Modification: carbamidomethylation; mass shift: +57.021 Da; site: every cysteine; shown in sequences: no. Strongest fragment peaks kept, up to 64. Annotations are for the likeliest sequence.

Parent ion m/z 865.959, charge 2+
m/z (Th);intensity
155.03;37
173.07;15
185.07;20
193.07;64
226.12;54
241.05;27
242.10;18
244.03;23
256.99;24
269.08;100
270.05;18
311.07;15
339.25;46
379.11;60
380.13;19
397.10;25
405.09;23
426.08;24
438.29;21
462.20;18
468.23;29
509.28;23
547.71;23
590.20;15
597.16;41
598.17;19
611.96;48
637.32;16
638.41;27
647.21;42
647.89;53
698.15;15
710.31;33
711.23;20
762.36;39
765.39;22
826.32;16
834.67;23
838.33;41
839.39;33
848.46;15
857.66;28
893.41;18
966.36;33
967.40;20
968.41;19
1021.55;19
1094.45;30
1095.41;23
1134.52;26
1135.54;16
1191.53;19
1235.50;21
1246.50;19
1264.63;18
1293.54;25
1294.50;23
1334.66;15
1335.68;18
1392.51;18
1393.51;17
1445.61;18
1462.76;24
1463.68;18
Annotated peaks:
  155.03 y1
  226.12 y2
  339.25 y3
  438.29 y4
  509.28 y5
  637.32 y6
  765.39 y7
  893.41 y8
  1021.55 y9
  1134.52 y10
  1334.66 y12
  1462.76 y13
  269.08 b2
  397.10 b3
  468.23 b4
  597.16 b5
  710.31 b6
  838.33 b7
  966.36 b8
  1094.45 b9
  547.71 b9²⁺
  611.96 b10²⁺
  1293.54 b11
  647.21 b11²⁺
  1392.51 b12
  379.11 b3-H2O
  241.05 a2
  598.17 b5 iso1
  967.40 b8 iso1
  1095.41 b9 iso1
  1135.54 y10 iso1
  1294.50 b11 iso1
  1393.51 b12 iso1
  1463.68 y13 iso1
Peptide call: HMQAELQQQQAVLAK(+8.01) - 99%
Modifications: a heavy SILAC label on K15
Formula: C67[13C]6H123N21[15N]2O23S
Protein match: Sperm-associated antigen 5 (SPAG5, Q96R06)

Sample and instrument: Organism: Homo sapiens. Data were collected on Orbitrap Fusion. Low-resolution MS/MS; allow 0.5 m/z on fragment masses.